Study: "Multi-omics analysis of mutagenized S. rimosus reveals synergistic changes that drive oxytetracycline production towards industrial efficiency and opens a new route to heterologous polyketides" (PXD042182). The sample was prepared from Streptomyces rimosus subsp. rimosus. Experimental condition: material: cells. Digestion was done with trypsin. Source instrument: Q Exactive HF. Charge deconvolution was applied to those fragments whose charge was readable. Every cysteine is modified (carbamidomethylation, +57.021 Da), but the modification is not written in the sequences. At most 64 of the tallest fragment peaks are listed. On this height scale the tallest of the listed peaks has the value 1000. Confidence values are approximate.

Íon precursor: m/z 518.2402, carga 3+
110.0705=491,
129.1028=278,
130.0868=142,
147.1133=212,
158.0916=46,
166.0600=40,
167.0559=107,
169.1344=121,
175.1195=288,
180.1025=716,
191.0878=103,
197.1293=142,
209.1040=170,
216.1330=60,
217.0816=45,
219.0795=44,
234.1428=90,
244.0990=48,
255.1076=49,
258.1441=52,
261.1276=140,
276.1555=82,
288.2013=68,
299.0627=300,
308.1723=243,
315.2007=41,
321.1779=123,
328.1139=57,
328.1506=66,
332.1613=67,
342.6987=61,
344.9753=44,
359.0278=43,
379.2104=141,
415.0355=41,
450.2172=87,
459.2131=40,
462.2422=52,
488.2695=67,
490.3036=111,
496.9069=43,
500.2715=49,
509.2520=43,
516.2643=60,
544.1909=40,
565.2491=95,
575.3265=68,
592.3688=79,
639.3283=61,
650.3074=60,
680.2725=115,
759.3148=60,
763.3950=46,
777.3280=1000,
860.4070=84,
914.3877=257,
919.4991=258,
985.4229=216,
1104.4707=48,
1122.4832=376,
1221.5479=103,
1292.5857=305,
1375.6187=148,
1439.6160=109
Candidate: LM[+15.9949]AVHAHPDDESSK
Match confidence: confident
Not ruled out: none
Modified residues: oxidation on M2
Chemical formula: C64H101N19O24S
Theoretical neutral mass: 1551.6988 Da
Error: +0.0 ppm
Explained intensity: 63%
Marked peaks: 777.33 -> y_7, 110.07 -> H immonium, 1122.48 -> y_10, 1292.59 -> y_12, 129.10 -> y_1-H2O, 914.39 -> y_8, 308.17 -> int(AVH), 985.42 -> y_9, 147.11 -> y_1, 209.10 -> int(HA), 1375.62 -> y_13-CH4SO, 197.13 -> b_2-CH4SO, 130.09 -> y_1-NH3, 379.21 -> int(AVHA), 261.13 -> b_2, 321.18 -> y_3, 680.27 -> y_6, 1439.62 -> y_13, 1221.55 -> y_11, 565.25 -> y_5, 234.14 -> y_2, 450.22 -> y_4, 575.33 -> b_6-CH4SO, 332.16 -> b_3, 639.33 -> b_6, 216.13 -> y_2-H2O, 759.31 -> y_7-H2O, 328.11 -> int(PDD), 1104.47 -> y_10-H2O, 217.08 -> int(ES), 219.08 -> int(M[+15.9949]A), 496.91 -> precursor-CH4SO(3+), 544.19 -> int(PDDES)